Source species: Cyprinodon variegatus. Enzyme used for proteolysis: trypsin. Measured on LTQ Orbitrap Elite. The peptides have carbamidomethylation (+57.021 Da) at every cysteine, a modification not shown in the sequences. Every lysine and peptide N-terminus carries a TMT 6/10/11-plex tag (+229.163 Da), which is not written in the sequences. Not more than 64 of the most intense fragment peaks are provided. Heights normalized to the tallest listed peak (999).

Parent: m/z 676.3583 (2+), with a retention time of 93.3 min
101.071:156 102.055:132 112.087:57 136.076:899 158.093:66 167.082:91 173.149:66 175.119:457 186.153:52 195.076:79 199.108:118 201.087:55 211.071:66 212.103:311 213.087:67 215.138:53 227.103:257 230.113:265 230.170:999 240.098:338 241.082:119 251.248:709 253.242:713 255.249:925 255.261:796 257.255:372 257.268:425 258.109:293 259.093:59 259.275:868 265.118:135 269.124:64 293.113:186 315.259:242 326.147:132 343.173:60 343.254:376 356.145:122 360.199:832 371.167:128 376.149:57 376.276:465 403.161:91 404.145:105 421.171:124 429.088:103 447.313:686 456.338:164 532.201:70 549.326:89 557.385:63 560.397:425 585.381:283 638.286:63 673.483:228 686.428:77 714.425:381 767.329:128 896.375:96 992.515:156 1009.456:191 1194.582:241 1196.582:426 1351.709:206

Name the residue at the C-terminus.
It is arginine (R).

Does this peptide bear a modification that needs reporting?
The answer is no.

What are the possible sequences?
LIEEYDGQR
Posterior probability: 99%

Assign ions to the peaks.
175.119 [y1]; 360.199 [y3]; 638.286 [y5]; 767.329 [y6]; 896.375 [y7]; 1009.456 [y8]; 343.254 [b1]; 456.338 [b2]; 585.381 [b3]; 714.425 [b4]; 992.515 [b6]; 158.093 [y1-NH3]; 343.173 [y3-NH3]; 315.259 [a1]; 557.385 [a3]; 686.428 [a4]; 1351.709 [precursor]; 101.071 [immonium Q]; 102.055 [immonium E]; 112.087 [immonium R-NH3]; 136.076 [immonium Y]; 230.170 [intact tag]